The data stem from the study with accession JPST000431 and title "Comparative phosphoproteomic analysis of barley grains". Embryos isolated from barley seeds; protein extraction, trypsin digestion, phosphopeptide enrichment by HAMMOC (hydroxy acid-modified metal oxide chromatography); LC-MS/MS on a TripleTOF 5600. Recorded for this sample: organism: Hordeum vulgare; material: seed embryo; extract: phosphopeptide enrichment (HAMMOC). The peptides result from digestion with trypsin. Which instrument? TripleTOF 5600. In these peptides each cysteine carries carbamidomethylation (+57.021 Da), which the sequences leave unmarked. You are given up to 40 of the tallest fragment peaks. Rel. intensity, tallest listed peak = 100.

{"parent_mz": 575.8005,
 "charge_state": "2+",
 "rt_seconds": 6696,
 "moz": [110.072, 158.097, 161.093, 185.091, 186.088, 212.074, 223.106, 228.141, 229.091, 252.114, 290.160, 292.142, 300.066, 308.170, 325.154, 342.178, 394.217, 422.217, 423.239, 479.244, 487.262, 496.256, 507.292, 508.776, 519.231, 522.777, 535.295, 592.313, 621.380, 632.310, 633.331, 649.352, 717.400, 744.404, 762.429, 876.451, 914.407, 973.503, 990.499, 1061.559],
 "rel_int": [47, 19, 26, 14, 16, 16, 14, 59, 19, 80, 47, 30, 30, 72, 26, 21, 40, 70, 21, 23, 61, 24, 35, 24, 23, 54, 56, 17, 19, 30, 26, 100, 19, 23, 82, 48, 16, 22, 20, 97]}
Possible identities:
1. GIHNLNLNNAA (99%)
Molecular formula: C48H79N17O16
Precursor mass error: -2.3 ppm
Share of listed intensity explained: 49%
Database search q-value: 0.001
Observed mass: 1149.586 Da
Order not fixed by the main ion series: G1-H3
Fragment assignments:
mz,ion
110.072,imm(H)
161.093,y2+
186.088,int(NA)
290.160,b3-H2O+
308.170,b3+
342.178,int(NLN)
422.217,b4+
535.295,b5+
632.310,b6-NH3+
649.352,b6+
744.404,b7-H2O+
762.429,b7+
973.503,b9-NH3+
990.499,b9+
1061.559,b10+